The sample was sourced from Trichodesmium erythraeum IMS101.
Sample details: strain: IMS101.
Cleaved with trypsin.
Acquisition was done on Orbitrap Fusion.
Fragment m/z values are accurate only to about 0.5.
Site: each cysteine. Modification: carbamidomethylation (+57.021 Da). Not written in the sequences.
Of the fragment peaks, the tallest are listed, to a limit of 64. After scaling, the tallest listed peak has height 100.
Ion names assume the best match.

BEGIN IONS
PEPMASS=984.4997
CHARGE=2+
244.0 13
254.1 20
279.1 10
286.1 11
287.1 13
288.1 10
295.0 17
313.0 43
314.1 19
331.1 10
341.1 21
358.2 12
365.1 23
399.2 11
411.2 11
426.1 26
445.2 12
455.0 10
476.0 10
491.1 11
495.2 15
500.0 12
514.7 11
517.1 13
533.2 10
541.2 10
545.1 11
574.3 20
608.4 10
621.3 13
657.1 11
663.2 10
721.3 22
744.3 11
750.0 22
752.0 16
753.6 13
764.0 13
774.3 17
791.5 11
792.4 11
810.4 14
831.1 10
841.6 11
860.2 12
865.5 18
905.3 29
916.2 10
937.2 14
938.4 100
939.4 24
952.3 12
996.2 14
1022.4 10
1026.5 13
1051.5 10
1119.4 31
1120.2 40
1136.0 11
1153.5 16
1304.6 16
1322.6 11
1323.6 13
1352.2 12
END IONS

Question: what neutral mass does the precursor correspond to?
1966.985 Da, obtained as 2 × (m/z − 1.00728).

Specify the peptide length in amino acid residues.
19 residues.

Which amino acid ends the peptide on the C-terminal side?
The residue is lysine (K).

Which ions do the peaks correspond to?
y4 445.2
y5 +E 574.3
y7 +AV 744.3
y8 +P 841.6
y9 +P 938.4
y10 +L 1051.5
y13 +PSS 1322.6
b2 +[Acetyl]-SN 244.0
b3 +S 331.1
b3-H2O 313.0
b4-H2O 426.1
b5-H2O 541.2
y9+i 939.4

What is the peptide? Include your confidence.
1) [Acetyl]-SNSLDSPSSLPPAVEQVAK	confident, 99%

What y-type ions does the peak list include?
y4, y5, y7, y8, y9, y10 and y13.

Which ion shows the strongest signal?
The identity of the m/z 938.4 peak is y9: the last 9 residues (PPAVEQVAK), charge 1+.